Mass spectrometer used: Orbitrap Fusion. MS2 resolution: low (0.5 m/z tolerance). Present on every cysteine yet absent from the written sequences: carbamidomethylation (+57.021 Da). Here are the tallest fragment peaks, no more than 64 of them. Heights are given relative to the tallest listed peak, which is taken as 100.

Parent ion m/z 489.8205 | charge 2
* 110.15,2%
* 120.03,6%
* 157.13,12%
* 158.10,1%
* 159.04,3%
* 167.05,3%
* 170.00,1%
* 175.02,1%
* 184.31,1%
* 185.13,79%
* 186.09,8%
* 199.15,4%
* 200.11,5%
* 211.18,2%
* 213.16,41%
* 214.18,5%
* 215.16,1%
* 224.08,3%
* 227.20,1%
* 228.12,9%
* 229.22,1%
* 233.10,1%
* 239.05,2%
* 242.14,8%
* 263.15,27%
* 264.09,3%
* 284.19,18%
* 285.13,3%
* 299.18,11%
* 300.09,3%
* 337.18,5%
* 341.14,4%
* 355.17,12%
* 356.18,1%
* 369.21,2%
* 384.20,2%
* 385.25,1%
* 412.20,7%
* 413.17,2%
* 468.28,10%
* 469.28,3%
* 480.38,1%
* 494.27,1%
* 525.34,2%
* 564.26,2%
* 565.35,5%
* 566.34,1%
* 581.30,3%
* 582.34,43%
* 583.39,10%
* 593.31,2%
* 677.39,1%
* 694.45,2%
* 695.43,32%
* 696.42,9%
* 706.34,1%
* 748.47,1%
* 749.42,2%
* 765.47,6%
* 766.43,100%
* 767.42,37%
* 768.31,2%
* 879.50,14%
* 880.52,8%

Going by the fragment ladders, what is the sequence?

Taking the precursor at m/z 489.8205 with its charge of 2+, we get a neutral mass of 977.626 Da.

Stepping through the y ions from the C-terminus, beginning from water plus a proton (19.018):
y 242.14: +223.12 = a gap that this step does not resolve
y 355.17: +113.03 = L/I
y 468.28: +113.11 = L/I
y 582.34: +114.06 = N
y 695.43: +113.09 = L/I
y 766.43: +71.00 = A
y 879.50: +113.07 = L/I
Subtracting the last y ion from MH+: 99.13 = V

b ions: N-terminus first, starting mass one proton (1.007):
b2 213.16: +212.15 = a mass that would fit D + P, or L/I + V
b3 284.19: +71.03 = A

These steps get as far as VLALNLL[223.12 Da], leaving the gaps open. Each L may be isoleucine.

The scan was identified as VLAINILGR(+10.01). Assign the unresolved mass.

223.12 Da is GR(+10.01), whose residues add up to 223.131.
Its calculated mass is 977.626 Da, and the precursor gives 977.626.

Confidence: confident
Interpreted peaks: 167.05 is y1-H2O; 185.13 is y1 or a2; 213.16 is b2; 224.08 is y2-H2O; 242.14 is y2; 284.19 is b3; 337.18 is y3-H2O; 355.17 is y3; 356.18 is y3 iso1; 468.28 is y4; 469.28 is y4 iso1; 565.35 is y5-NH3; 566.34 is y5-NH3 iso1; 582.34 is y5; 583.39 is y5 iso1; 695.43 is y6; 696.42 is y6 iso1; 766.43 is y7; 767.42 is y7 iso1; 879.50 is y8; 880.52 is y8 iso1